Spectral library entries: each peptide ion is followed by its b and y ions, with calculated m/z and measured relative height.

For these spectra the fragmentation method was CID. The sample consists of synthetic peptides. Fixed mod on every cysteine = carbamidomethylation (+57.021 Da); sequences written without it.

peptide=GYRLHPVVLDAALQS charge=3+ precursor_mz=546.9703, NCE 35
189.100 (1) "b3(2+)"
221.092 (1) "b2"
234.108 (6) "y2"
314.172 (1) "b5(2+)"
347.193 (2) "y3"
362.698 (1) "b6(2+)"
377.193 (1) "b3"
412.232 (7) "b7(2+)"
418.230 (1) "y4"
461.767 (3) "b8(2+)"
489.267 (1) "y5"
490.277 (3) "b4"
575.317 (1) "y11(2+)"
575.822 (4) "b10(2+)"
604.294 (1) "y6"
611.341 (11) "b11(2+)"
627.336 (4) "b5"
631.859 (1) "y12(2+)"
646.859 (97) "b12(2+)"
703.401 (100) "b13(2+)"
709.909 (1) "y13(2+)"
717.378 (1) "y7"
724.389 (1) "b6"
767.430 (12) "b14(2+)"
791.441 (1) "y14(2+)"
816.446 (1) "y8"
823.457 (1) "b7"
915.515 (1) "y9"
922.526 (1) "b8"
1035.610 (1) "b9"
1150.637 (1) "b10"
1292.711 (1) "b12"

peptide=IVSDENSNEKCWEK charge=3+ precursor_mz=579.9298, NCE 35
213.160 (4) "b2"
276.155 (1) "y2"
300.192 (1) "b3"
375.684 (1) "y5(2+)"
415.219 (1) "b4"
440.205 (1) "y6(2+)"
462.235 (1) "y3"
497.227 (1) "y7(2+)"
544.261 (1) "b5"
597.764 (1) "y9(2+)"
622.265 (1) "y4"
638.777 (1) "b11(2+)"
658.304 (1) "b6"
662.285 (1) "y10(2+)"
719.799 (3) "y11(2+)"
731.817 (1) "b12(2+)"
745.336 (1) "b7"
750.360 (1) "y5"
763.315 (100) "y12(2+)"
796.338 (1) "b13(2+)"
812.849 (6) "y13(2+)"
859.379 (1) "b8"
879.403 (1) "y6"
988.422 (1) "b9"
993.446 (1) "y7"
1080.478 (1) "y8"
1194.521 (1) "y9"

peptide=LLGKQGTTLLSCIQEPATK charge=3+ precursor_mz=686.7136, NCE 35
227.175 (5) "b2"
248.160 (5) "y2"
284.197 (2) "b3"
299.190 (2) "b6(2+)"
319.198 (3) "y3"
337.179 (3) "y6(2+)"
393.721 (6) "y7(2+)"
400.237 (2) "b8(2+)"
412.292 (4) "b4"
416.250 (100) "y4"
456.779 (19) "b9(2+)"
473.737 (19) "y8(2+)"
513.321 (32) "b10(2+)"
517.253 (31) "y9(2+)"
540.350 (5) "b5"
545.293 (60) "y5"
556.837 (17) "b11(2+)"
573.795 (14) "y10(2+)"
597.372 (4) "b6"
630.337 (9) "y11(2+)"
636.853 (29) "b12(2+)"
673.352 (77) "y6"
680.861 (10) "y12(2+)"
693.395 (5) "b13(2+)"
698.420 (4) "b7"
731.385 (4) "y13(2+)"
757.424 (76) "b14(2+)"
759.895 (2) "y14(2+)"
786.436 (45) "y7"
799.467 (20) "b8"
823.925 (4) "y15(2+)"
870.472 (4) "b16(2+)"
887.972 (4) "y16(2+)"
912.551 (26) "b9"
916.483 (39) "y17(2+)"
946.466 (32) "y8"
973.025 (1) "y18(2+)"
1025.635 (27) "b10"
1033.498 (66) "y9"
1112.667 (6) "b11"
1146.582 (7) "y10"
1259.666 (1) "y11"
1272.698 (2) "b12"
1385.782 (1) "b13"

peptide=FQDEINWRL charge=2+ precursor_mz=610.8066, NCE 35
276.134 (32) "b2"
288.203 (11) "y2"
351.208 (3) "y5(2+)"
391.161 (12) "b3"
473.243 (4) "y7(2+)"
474.282 (19) "y3"
520.204 (13) "b4"
537.272 (21) "y8(2+)"
545.259 (70) "b8(2+)"
588.325 (71) "y4"
633.288 (8) "b5"
701.409 (21) "y5"
747.331 (4) "b6"
830.452 (21) "y6"
933.410 (4) "b7"
945.479 (100) "y7"
1073.537 (1) "y8"
1089.511 (2) "b8"

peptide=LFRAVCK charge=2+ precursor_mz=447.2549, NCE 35
147.113 (14) "y1"
239.128 (1) "y4(2+)"
261.160 (5) "b2"
294.187 (4) "b5(2+)"
307.143 (46) "y2"
317.179 (4) "y5(2+)"
374.202 (3) "b6(2+)"
390.713 (20) "y6(2+)"
406.212 (5) "y3"
417.261 (15) "b3"
477.249 (12) "y4"
488.298 (13) "b4"
587.366 (100) "b5"
633.350 (20) "y5"
747.397 (63) "b6"
780.419 (10) "y6"

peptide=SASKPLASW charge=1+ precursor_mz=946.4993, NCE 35
292.129 (1) "y2"
363.166 (2) "y3"
374.203 (2) "b4"
471.256 (2) "b5"
573.303 (100) "y5"
584.340 (14) "b6"
655.377 (42) "b7"
701.398 (14) "y6"
742.409 (40) "b8"
788.430 (15) "y7"
859.467 (1) "y8"

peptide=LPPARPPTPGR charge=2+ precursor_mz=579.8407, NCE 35
175.119 (10) "y1"
211.144 (9) "b2"
232.140 (3) "y2"
264.150 (1) "y5(2+)"
268.171 (2) "b5(2+)"
308.197 (5) "b3"
329.193 (13) "y3"
365.224 (2) "b7(2+)"
379.234 (5) "b4"
390.727 (5) "y7(2+)"
426.246 (6) "y8(2+)"
430.241 (4) "y4"
464.274 (7) "b9(2+)"
474.772 (36) "y9(2+)"
492.785 (13) "b10(2+)"
523.299 (99) "y10(2+)"
527.294 (14) "y5"
535.335 (57) "b5"
624.346 (100) "y6"
632.388 (3) "b6"
729.441 (5) "b7"
780.448 (5) "y7"
830.488 (13) "b8"
851.485 (8) "y8"
927.541 (4) "b9"
948.537 (35) "y9"
984.562 (29) "b10"
1045.590 (1) "y10"

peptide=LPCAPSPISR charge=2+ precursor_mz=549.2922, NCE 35
175.119 (1) "y1"
211.144 (4) "b2"
262.151 (1) "y2"
280.164 (1) "y5(2+)"
364.208 (1) "y7(2+)"
371.175 (12) "b3"
375.235 (1) "y3"
442.212 (27) "b4"
444.224 (11) "y8(2+)"
472.288 (4) "y4"
492.750 (100) "y9(2+)"
559.320 (2) "y5"
626.297 (2) "b6"
656.373 (86) "y6"
723.349 (1) "b7"
727.410 (24) "y7"
836.433 (1) "b8"
887.440 (24) "y8"
923.466 (1) "b9"
984.493 (1) "y9"